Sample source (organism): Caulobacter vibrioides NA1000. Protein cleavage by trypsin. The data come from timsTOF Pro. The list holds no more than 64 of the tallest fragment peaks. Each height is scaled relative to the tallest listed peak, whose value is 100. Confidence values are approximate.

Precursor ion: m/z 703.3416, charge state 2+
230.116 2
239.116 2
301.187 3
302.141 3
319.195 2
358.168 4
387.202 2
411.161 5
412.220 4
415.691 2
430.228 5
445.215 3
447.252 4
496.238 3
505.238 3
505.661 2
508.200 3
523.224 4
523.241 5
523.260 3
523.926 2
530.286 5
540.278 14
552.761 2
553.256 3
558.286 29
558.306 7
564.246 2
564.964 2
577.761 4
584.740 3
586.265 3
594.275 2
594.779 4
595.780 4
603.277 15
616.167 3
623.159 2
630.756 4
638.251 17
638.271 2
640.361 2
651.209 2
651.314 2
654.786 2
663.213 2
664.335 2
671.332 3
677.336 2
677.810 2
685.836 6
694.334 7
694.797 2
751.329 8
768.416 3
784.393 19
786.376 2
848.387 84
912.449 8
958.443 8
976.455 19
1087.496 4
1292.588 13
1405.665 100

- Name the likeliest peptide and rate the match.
  ISTQQPIDGM(ox)SGR, probability 0.99

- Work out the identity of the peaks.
  * 523.224 = y5
* 638.251 = y6
* 751.329 = y7
* 848.387 = y8
* 976.455 = y9
* 552.761 = y10 2+
* 603.277 = y11 2+
* 1292.588 = y12
* 430.228 = b4
* 558.286 = b5
* 768.416 = b7
* 1087.496 = b10
* 302.141 = y3-NH3
* 784.393 = y8-CH4SO
* 415.691 = y8-H2O 2+
* 912.449 = y9-CH4SO
* 958.443 = y9-H2O
* 594.275 = y11-H2O 2+
* 594.779 = y11-NH3 2+
* 638.271 = y12-NH3 2+
* 412.220 = b4-H2O
* 540.278 = b5-H2O
* 530.286 = a5
* 671.332 = precursor-CH4SO 2+
* 694.334 = precursor-H2O 2+
* 1405.665 = precursor
* 358.168 = internal TQQ